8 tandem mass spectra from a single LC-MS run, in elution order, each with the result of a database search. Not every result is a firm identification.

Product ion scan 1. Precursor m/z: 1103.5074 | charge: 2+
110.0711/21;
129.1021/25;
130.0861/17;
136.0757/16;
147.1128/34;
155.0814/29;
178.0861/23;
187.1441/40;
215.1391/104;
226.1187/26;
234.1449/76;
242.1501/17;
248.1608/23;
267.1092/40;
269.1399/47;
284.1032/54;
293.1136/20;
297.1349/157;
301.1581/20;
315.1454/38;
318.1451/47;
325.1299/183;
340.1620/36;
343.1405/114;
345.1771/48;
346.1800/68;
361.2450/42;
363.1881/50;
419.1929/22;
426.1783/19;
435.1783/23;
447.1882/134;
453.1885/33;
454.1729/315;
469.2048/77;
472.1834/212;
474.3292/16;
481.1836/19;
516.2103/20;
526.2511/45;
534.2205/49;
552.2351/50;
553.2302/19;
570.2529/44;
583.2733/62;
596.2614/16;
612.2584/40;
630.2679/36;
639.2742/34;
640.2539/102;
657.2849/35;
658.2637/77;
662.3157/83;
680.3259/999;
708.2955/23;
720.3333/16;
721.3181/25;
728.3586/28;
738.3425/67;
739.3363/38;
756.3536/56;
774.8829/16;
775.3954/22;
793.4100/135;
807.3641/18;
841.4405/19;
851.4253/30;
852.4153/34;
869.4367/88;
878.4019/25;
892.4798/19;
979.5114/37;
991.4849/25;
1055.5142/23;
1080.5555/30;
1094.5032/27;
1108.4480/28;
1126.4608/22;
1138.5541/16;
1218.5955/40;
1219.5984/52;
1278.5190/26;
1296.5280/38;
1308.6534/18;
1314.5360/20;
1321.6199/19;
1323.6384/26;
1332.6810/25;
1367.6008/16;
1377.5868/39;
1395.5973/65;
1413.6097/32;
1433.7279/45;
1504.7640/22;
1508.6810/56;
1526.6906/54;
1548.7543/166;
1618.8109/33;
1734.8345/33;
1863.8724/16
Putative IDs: {"(ac)-YHEWPQNETSVIPGYESK": "likely, 80%", "something else": "unlikely, 20%"}
Peak annotations: 147.1128 -> y1 | 234.1449 -> y2 | 363.1881 -> y3 | 526.2511 -> y4 | 583.2733 -> y5 | 680.3259 -> y6 | 793.4100 -> y7 | 892.4798 -> y8 | 979.5114 -> y9 | 1080.5555 -> y10 | 1323.6384 -> y12 | 1548.7543 -> y14 | 774.8829 -> y14(2+) | 1734.8345 -> y15 | 1863.8724 -> y16 | 343.1405 -> b2 | 472.1834 -> b3 | 658.2637 -> b4 | 1126.4608 -> b8 | 1314.5360 -> b10 | 1413.6097 -> b11 | 1526.6906 -> b12 | 129.1021 -> y1-H2O | 130.0861 -> y1-NH3 | 345.1771 -> y3-H2O | 775.3954 -> y7-H2O | 325.1299 -> b2-H2O | 454.1729 -> b3-H2O | 640.2539 -> b4-H2O | 1108.4480 -> b8-H2O | 1296.5280 -> b10-H2O | 1395.5973 -> b11-H2O | 1508.6810 -> b12-H2O | 178.0861 -> a1 | 315.1454 -> a2 | 630.2679 -> a4 | 1094.5032 -> precursor-H2O(2+) | 155.0814 -> int PG | 226.1187 -> int PQ | 267.1092 -> int HE | 293.1136 -> int YE | 318.1451 -> int PGY | 340.1620 -> int PQN | 435.1783 -> int HEW-H2O | 447.1882 -> int PGYE | 453.1885 -> int HEW | 469.2048 -> int PQNE | 534.2205 -> int PGYES | 570.2529 -> int PQNET | 657.2849 -> int PQNETS | 110.0711 -> immonium H | 136.0757 -> immonium Y

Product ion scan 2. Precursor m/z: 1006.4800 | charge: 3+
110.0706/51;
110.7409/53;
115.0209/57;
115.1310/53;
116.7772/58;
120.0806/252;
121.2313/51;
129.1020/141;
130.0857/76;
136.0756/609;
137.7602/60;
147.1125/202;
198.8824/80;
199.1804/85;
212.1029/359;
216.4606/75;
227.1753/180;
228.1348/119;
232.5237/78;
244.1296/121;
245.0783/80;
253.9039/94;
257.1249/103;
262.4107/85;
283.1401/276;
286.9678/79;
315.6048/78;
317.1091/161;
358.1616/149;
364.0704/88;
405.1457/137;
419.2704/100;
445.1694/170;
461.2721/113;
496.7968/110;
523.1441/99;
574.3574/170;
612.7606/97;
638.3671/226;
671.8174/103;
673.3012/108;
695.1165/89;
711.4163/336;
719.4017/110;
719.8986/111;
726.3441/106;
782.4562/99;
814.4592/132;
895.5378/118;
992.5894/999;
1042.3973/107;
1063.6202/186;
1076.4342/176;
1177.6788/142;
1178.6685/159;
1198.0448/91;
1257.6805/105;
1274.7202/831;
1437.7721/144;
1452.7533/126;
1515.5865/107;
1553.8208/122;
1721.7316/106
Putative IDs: {"SN(deam)NQQVM(ox)EQFLEDYPNAPLAHINSIK": "likely, 65%", "SNN(deam)QQVM(ox)EQFLEDYPNAPLAHINSIK": "unlikely, 35%"}
Peak annotations (top candidate): 147.1125 -> y1 | 461.2721 -> y4 | 574.3574 -> y5 | 711.4163 -> y6 | 782.4562 -> y7 | 895.5378 -> y8 | 992.5894 -> y9 | 496.7968 -> y9(2+) | 1063.6202 -> y10 | 1177.6788 -> y11 | 1274.7202 -> y12 | 1437.7721 -> y13 | 719.4017 -> y13(2+) | 317.1091 -> b3 | 445.1694 -> b4 | 1076.4342 -> b9 | 129.1020 -> y1-H2O | 130.0857 -> y1-NH3 | 1257.6805 -> y12-NH3 | 212.1029 -> int PN | 228.1348 -> int QV | 245.0783 -> int ED | 257.1249 -> int QQ | 283.1401 -> int PNA | 358.1616 -> int LED | 405.1457 -> int M(ox)EQ | 110.0706 -> immonium H | 120.0806 -> immonium F | 136.0756 -> immonium Y | 719.8986 -> y13(2+) iso1

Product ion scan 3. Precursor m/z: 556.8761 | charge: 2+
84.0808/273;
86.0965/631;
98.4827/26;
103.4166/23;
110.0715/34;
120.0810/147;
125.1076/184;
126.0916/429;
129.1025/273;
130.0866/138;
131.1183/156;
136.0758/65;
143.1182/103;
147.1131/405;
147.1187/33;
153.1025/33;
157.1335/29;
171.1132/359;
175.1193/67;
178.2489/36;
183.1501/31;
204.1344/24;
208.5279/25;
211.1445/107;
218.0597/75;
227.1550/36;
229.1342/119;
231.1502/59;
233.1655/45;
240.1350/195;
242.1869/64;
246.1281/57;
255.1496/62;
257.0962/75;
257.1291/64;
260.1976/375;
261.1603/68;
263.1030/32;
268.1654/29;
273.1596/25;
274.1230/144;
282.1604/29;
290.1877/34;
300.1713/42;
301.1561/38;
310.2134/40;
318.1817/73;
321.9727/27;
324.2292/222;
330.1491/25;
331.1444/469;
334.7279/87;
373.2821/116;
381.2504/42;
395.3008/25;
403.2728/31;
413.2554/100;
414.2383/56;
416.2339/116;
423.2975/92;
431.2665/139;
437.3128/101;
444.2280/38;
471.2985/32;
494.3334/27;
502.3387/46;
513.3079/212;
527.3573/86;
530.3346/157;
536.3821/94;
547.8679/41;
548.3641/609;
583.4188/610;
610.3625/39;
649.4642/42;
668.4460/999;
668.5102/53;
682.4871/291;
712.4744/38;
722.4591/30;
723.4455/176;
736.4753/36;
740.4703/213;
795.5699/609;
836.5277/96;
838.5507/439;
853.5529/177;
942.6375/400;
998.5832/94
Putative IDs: {"(ac)-KFIVPLIIK": "probable, 90%"}
Peak annotations: 147.1131 -> y1 | 260.1976 -> y2 | 373.2821 -> y3 | 583.4188 -> y5 | 682.4871 -> y6 | 795.5699 -> y7 | 942.6375 -> y8 | 171.1132 -> b1 | 318.1817 -> b2 | 431.2665 -> b3 | 530.3346 -> b4 | 740.4703 -> b6 | 853.5529 -> b7 | 129.1025 -> y1-H2O | 130.0866 -> y1-NH3 | 242.1869 -> y2-H2O | 300.1713 -> b2-H2O | 301.1561 -> b2-NH3 | 413.2554 -> b3-H2O | 414.2383 -> b3-NH3 | 513.3079 -> b4-NH3 | 610.3625 -> b5-NH3 | 722.4591 -> b6-H2O | 723.4455 -> b6-NH3 | 836.5277 -> b7-NH3 | 143.1182 -> a1 | 290.1877 -> a2 | 403.2728 -> a3 | 502.3387 -> a4 | 712.4744 -> a6 | 547.8679 -> precursor-H2O(2+) | 548.3641 -> precursor-NH3(2+) | 183.1501 -> int PL-CO | 211.1445 -> int PL | 233.1655 -> int FI-CO | 261.1603 -> int FI | 310.2134 -> int IVP | 324.2292 -> int PLI | 423.2975 -> int IVPL | 437.3128 -> int PLII | 84.0808 -> immonium K-NH3 | 86.0965 -> immonium L/I | 120.0810 -> immonium F

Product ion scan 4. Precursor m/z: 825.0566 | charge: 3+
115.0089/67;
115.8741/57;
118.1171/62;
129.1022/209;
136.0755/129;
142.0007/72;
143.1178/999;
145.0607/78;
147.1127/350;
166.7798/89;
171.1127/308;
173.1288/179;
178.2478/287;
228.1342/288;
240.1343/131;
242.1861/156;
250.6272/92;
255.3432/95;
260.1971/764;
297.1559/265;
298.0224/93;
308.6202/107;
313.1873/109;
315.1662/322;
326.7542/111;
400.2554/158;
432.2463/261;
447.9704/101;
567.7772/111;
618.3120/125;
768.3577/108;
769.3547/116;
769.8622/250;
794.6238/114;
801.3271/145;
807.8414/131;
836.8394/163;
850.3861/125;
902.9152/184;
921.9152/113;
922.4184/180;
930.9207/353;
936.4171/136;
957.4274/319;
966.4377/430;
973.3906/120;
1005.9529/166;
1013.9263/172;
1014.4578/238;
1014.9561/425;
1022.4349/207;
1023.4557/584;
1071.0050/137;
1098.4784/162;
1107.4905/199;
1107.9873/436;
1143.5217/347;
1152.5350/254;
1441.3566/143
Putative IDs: {"GIGSINAGGSPLYVVDGSPFDGDIK with a calcium ion in place of two protons (+37.947 Da) (unlocalised)": "possible, 40%", "something else": "possible, 60%"}
Peak annotations: 147.1127 -> y1 | 260.1971 -> y2 | 432.2463 -> y4 | 973.3906 -> y9 | 930.9207 -> y18(2+) | 966.4377 -> y19(2+) | 1023.4557 -> y20(2+) | 768.3577 -> y23(3+) | 171.1127 -> b2 | 228.1342 -> b3 | 315.1662 -> b4 | 129.1022 -> y1-H2O | 242.1861 -> y2-H2O | 921.9152 -> y18-H2O(2+) | 957.4274 -> y19-H2O(2+) | 1014.4578 -> y20-H2O(2+) | 1071.0050 -> y21-H2O(2+) | 1143.5217 -> y23-NH3(2+) | 297.1559 -> b4-H2O | 143.1178 -> a2 | 145.0607 -> int GS | 136.0755 -> immonium Y | 922.4184 -> y18-H2O(2+) iso1 | 1014.9561 -> y20-H2O(2+) iso1

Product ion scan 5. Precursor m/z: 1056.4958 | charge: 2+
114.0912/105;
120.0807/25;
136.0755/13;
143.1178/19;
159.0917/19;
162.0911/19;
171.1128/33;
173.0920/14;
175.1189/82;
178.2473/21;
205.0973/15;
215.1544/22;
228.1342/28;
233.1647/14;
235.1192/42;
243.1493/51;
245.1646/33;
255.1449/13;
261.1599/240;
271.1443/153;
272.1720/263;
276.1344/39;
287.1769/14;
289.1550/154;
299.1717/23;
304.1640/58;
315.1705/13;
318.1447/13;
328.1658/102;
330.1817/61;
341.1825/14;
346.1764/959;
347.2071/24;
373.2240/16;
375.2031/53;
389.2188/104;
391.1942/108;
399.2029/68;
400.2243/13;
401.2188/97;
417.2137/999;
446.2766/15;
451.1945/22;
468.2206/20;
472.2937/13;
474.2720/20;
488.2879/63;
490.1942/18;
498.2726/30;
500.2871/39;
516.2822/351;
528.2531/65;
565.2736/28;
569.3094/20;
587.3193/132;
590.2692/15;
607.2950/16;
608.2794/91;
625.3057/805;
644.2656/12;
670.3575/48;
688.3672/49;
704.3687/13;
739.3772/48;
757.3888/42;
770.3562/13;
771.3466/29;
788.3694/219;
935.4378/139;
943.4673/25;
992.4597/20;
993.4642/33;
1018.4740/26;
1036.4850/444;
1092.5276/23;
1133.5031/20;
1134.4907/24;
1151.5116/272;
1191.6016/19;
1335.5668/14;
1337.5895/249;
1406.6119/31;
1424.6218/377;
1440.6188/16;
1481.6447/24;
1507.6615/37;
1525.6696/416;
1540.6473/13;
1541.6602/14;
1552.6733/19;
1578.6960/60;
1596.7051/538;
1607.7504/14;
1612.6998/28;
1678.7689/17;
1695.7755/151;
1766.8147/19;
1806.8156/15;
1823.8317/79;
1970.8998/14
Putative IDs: {"(ac)-VFGAVATSWDTFYPHSER": "probable, 90%"}
Peak annotations: 175.1189 -> y1 | 304.1640 -> y2 | 391.1942 -> y3 | 528.2531 -> y4 | 625.3057 -> y5 | 788.3694 -> y6 | 935.4378 -> y7 | 1036.4850 -> y8 | 1151.5116 -> y9 | 1337.5895 -> y10 | 1424.6218 -> y11 | 1525.6696 -> y12 | 1596.7051 -> y13 | 1695.7755 -> y14 | 1766.8147 -> y15 | 1823.8317 -> y16 | 1970.8998 -> y17 | 289.1550 -> b2 | 346.1764 -> b3 | 417.2137 -> b4 | 516.2822 -> b5 | 587.3193 -> b6 | 688.3672 -> b7 | 607.2950 -> y5-H2O | 608.2794 -> y5-NH3 | 770.3562 -> y6-H2O | 771.3466 -> y6-NH3 | 1018.4740 -> y8-H2O | 1133.5031 -> y9-H2O | 1134.4907 -> y9-NH3 | 1406.6119 -> y11-H2O | 1507.6615 -> y12-H2O | 1578.6960 -> y13-H2O | 1806.8156 -> y16-NH3 | 271.1443 -> b2-H2O | 328.1658 -> b3-H2O | 399.2029 -> b4-H2O | 498.2726 -> b5-H2O | 569.3094 -> b6-H2O | 670.3575 -> b7-H2O | 757.3888 -> b8-H2O | 943.4673 -> b9-H2O | 114.0912 -> a1 | 261.1599 -> a2 | 389.2188 -> a4 | 488.2879 -> a5 | 143.1178 -> int AV-CO | 171.1128 -> int AV | 173.0920 -> int AT | 205.0973 -> int FG | 228.1342 -> int GAV | 235.1192 -> int PH | 276.1344 -> int FGA | 299.1717 -> int GAVA | 375.2031 -> int FGAV | 451.1945 -> int PHSE | 490.1942 -> int TSWD | 120.0807 -> immonium F | 136.0755 -> immonium Y | 159.0917 -> immonium W

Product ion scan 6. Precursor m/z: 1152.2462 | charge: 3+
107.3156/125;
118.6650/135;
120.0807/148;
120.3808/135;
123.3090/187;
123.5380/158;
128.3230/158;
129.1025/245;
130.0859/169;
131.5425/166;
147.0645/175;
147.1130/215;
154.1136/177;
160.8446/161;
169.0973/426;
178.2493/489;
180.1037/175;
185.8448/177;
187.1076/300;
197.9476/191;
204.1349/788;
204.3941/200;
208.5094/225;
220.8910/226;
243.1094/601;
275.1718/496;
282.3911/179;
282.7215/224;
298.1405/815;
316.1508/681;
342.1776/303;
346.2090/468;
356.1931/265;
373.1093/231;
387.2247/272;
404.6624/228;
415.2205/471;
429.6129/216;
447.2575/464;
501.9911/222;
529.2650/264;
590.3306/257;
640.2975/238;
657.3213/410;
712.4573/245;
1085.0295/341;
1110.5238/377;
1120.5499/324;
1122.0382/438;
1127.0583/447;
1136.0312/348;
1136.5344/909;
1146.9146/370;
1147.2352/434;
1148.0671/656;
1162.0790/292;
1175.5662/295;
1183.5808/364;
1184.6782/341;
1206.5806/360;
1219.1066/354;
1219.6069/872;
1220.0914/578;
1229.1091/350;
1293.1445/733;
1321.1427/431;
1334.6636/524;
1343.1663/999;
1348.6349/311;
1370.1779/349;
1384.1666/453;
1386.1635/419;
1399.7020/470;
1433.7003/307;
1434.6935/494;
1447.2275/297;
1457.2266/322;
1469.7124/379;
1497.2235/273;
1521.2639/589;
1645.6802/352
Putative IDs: {"VSEVNQITFAAPAFVQATGATEPALSGAVAATAAGK and a potassium ion in place of a proton (+37.956 Da), position not fixed by the fragments": "possible, 40%", "something else": "possible, 60%"}
Peak annotations: 147.1130 -> y1 | 204.1349 -> y2 | 275.1718 -> y3 | 346.2090 -> y4 | 447.2575 -> y5 | 1184.6782 -> y14 | 1148.0671 -> y25(2+) | 1183.5808 -> y26(2+) | 1219.1066 -> y27(2+) | 1343.1663 -> y29(2+) | 1399.7020 -> y30(2+) | 187.1076 -> b2 | 316.1508 -> b3 | 415.2205 -> b4 | 529.2650 -> b5 | 657.3213 -> b6 | 129.1025 -> y1-H2O | 130.0859 -> y1-NH3 | 1434.6935 -> y16-H2O | 1334.6636 -> y29-NH3(2+) | 169.0973 -> b2-H2O | 298.1405 -> b3-H2O | 640.2975 -> b6-NH3 | 387.2247 -> a4 | 342.1776 -> int VNQ | 356.1931 -> int NQI | 120.0807 -> immonium F | 1219.6069 -> y27(2+) iso1

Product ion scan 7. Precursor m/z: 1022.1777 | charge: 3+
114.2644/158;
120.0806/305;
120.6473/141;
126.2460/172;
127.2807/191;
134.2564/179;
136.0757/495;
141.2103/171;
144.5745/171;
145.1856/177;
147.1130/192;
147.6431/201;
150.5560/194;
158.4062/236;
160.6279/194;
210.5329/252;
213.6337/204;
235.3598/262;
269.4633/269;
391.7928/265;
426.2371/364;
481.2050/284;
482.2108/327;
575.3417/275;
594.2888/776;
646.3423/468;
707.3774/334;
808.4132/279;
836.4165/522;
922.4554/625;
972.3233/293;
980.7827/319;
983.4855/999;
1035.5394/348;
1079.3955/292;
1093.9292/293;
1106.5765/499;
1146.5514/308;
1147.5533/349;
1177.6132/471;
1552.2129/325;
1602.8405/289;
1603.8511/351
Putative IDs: {"DLDHIIEFYGTSAPTNIAAIFEN(deam)GEVVK": "likely, 80%", "something else": "unlikely, 20%"}
Peak annotations: 147.1130 -> y1 | 646.3423 -> y6 | 922.4554 -> y8 | 1035.5394 -> y9 | 1106.5765 -> y10 | 1177.6132 -> y11 | 1602.8405 -> y15 | 481.2050 -> b4 | 594.2888 -> b5 | 707.3774 -> b6 | 836.4165 -> b7 | 983.4855 -> b8 | 1146.5514 -> b9 | 426.2371 -> int PTNI | 120.0806 -> immonium F | 136.0757 -> immonium Y | 1147.5533 -> b9 iso1 | 1603.8511 -> y15 iso1

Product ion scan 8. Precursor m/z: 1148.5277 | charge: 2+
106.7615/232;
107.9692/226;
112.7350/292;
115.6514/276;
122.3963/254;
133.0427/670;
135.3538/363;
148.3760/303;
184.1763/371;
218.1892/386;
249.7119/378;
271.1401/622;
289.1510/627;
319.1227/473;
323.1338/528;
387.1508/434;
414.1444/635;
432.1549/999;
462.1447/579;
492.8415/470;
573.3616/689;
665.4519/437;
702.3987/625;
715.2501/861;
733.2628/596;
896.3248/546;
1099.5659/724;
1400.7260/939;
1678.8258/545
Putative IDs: {"(+26)-SGTC(cam)WDYSTLSYFEAEILK": "possible, 40%", "something else": "possible, 60%"}
Peak annotations: 573.3616 -> y5 | 702.3987 -> y6 | 1099.5659 -> y9 | 1400.7260 -> y12 | 1678.8258 -> y14 | 432.1549 -> b4 | 733.2628 -> b6 | 896.3248 -> b7 | 414.1444 -> b4-H2O | 715.2501 -> b6-H2O | 462.1447 -> int C(cam)WD | 133.0427 -> immonium C(cam)

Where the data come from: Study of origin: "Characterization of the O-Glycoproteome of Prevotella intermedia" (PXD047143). Sample organism: Prevotella intermedia ATCC 25611 = DSM 20706. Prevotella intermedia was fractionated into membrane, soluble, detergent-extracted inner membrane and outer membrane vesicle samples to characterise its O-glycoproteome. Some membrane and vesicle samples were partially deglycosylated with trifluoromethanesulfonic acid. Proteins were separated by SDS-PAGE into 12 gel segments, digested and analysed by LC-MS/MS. Recorded for this sample: strain: ATCC 25611. Proteolysis: trypsin. Instrument = Orbitrap Fusion Lumos.